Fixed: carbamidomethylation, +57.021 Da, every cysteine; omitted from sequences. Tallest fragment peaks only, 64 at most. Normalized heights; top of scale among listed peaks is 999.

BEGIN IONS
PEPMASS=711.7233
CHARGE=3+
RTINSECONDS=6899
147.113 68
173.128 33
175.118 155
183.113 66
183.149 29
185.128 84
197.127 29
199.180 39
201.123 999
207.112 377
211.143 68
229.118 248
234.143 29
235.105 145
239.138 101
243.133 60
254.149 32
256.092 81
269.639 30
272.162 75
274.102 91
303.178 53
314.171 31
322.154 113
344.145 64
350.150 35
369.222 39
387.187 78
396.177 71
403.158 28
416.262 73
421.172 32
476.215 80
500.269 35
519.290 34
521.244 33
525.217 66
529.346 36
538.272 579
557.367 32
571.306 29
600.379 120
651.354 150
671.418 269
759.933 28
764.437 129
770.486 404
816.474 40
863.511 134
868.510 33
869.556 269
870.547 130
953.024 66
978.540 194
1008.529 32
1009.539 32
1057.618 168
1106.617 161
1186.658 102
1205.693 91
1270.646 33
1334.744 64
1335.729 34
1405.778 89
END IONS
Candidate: DLDSALLAEVKDVLIPHER
Assignment confidence: 0.99
Modified residues: none | Elemental formula: C94H157N25O31 | Matched intensity: 54% | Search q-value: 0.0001 | Species: Homo sapiens
Fragment assignments: [(175.12, "y1 +R"), (538.27, "y4 +PHE"), (269.64, "y4^2"), (651.35, "y5 +I"), (764.44, "y6 +L"), (863.51, "y7 +V"), (978.54, "y8 +D"), (1106.62, "y9 +K"), (1205.69, "y10 +V"), (1334.74, "y11 +E"), (1405.78, "y12 +A"), (759.93, "y13^2 +L"), (816.47, "y14^2 +L"), (953.02, "y17^2 +DSA"), (229.12, "b2 +DL"), (344.15, "b3 +D"), (1270.65, "b12"), (521.24, "y4-17"), (201.12, "a2"), (183.15, "int. IP-28"), (185.13, "int. AL"), (211.14, "int. IP"), (254.15, "int. SAL-18"), (256.09, "int. DSA-18"), (272.16, "int. SAL"), (274.10, "int. DSA"), (314.17, "int. LAE"), (387.19, "int. LDSA")]

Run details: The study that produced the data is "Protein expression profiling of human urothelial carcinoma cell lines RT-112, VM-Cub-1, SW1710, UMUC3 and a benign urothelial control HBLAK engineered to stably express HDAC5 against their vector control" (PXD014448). The analysed material came from Homo sapiens. Experimental condition: strain: HBLAK; material: cultured cells; genotype: empty vector control; health: benign urothelial; medium: CnT-Prime epithelial culture medium. Proteins were proteolysed with trypsin. These are HCD spectra acquired on Q Exactive.